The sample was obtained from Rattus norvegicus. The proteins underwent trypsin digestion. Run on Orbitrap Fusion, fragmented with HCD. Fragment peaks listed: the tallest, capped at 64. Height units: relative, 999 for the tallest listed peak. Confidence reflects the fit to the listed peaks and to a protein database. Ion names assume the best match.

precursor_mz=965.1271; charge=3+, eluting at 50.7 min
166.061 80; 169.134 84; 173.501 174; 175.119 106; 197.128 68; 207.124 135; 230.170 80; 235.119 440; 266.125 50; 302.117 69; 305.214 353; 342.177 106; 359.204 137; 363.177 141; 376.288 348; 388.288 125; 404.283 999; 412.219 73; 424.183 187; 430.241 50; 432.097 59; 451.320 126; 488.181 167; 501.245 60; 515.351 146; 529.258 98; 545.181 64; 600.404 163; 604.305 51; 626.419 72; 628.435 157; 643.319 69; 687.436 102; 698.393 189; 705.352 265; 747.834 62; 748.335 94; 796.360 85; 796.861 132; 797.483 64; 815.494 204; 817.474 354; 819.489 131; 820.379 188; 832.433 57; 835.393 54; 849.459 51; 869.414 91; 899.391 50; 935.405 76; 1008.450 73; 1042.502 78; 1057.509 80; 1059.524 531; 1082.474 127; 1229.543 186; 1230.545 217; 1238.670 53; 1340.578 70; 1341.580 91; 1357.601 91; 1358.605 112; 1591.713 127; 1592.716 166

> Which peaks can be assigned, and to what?
175.119 (y1), 359.204 (y3), 430.241 (y4), 604.305 (y6), 705.352 (y7), 820.379 (y8), 935.405 (y9), 1082.474 (y10), 1229.543 (y11), 1357.601 (y12), 747.834 (y13^2), 1591.713 (y14), 796.360 (y14^2), 404.283 (b1), 600.404 (b3), 687.436 (b4), 815.494 (b5), 342.177 (y3-17), 1340.578 (y12-17), 797.483 (b5-18), 1238.670 (b10-64), 376.288 (a1), 302.117 (int(PGM(ox))), 363.177 (int(PHQ)), 412.219 (int(PVSQ)), 488.181 (int(PGM(ox)AD)), 305.214 (intact tag), 748.335 (y13^2 13C), 796.861 (y14^2 13C), 1230.545 (y11 13C), 1341.580 (y12-17 13C), 1358.605 (y12 13C), 1592.716 (y14 13C)

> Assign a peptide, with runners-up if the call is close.
(tmtpro)-VPVSQPGM(ox)ADPHQFFDDTSSAPSR (near certain)

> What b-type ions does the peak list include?
b1, b3, b4 and b5.

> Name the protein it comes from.
Protein YIF1B (Yif1b, Q6PEC3), residues 24 to 47.

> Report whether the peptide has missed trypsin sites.
No site was missed.